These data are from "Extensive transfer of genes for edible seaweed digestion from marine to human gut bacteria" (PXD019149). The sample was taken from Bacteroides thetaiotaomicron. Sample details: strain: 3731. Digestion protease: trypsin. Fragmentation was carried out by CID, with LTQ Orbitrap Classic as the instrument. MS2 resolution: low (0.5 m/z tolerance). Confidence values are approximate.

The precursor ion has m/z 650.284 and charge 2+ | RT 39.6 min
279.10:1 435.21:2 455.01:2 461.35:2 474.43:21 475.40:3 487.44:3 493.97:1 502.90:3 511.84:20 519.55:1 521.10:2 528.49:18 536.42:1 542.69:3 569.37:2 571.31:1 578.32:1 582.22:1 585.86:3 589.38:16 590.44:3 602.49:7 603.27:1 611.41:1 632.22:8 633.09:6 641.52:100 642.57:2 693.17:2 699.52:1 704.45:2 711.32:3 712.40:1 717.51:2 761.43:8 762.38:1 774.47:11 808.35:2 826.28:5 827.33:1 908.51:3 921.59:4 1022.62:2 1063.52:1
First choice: EDFFGDN[Deamidated]GGGKR
Confidence: firm, 99%
Alternative assignments: nothing close
Chemical formula: C55H78N16O21
Backbone bonds with an ion: 6 of 11
From protein: Porin family protein (DW011_22290, A0A173TQS5)
Location: 126-137
Protein's organism: Bacteroides thetaiotaomicron
Measured neutral mass: 1298.553 Da
Residues the ladder does not order: G5-D6, G8-R12
Fragment matches:
455.01: y9++
474.43: y5
475.40: y5 iso1
528.49: y10++
585.86: y11++
589.38: y6
590.44: y6 iso1
641.52: prec-H2O++
711.32: b6
712.40: b6 iso1
761.43: y8
762.38: y8 iso1
826.28: b7
827.33: b7 iso1
908.51: y9